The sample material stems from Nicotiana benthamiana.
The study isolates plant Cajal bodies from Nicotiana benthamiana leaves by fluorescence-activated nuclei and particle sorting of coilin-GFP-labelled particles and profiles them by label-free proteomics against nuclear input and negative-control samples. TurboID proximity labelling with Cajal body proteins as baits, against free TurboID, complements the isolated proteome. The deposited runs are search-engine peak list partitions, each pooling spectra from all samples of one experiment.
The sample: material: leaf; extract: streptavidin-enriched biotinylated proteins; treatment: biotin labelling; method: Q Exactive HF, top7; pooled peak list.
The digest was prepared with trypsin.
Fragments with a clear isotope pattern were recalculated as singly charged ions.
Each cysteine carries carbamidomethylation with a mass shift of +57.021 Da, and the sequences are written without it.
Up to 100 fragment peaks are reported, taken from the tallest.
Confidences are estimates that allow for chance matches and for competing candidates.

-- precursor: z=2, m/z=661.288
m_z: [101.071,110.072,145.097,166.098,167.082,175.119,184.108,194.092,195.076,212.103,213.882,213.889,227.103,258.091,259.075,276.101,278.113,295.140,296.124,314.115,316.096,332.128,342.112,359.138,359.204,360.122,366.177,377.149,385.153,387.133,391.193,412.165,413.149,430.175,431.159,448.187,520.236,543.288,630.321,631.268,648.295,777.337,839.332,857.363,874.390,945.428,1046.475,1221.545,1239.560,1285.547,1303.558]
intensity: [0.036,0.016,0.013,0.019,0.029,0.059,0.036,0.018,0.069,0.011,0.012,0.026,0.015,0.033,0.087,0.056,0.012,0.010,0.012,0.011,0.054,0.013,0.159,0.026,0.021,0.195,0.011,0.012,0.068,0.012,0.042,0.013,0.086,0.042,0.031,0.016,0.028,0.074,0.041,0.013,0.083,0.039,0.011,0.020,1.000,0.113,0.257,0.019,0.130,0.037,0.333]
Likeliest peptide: QM(+15.99)TAPEQESER (very high, 99%)
PTMs: oxidation on M2
Formula: C51H84N16O23S
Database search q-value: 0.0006
Measured neutral mass: 1320.561 Da
Peaks accounted for:
mz,ion
101.07,a1
175.12,y1
212.10,b2-CH4SO
227.10,internal PE
258.09,b2-H2O
259.08,b2-NH3
276.10,b2
359.14,b3-H2O
360.12,b3-NH3
377.15,b3
391.19,y3
430.18,b4-H2O
431.16,b4-NH3
448.19,b4
520.24,y4
631.27,y5-NH3
648.30,y5
777.34,y6
857.36,y7-NH3
874.39,y7
945.43,y8
1046.48,y9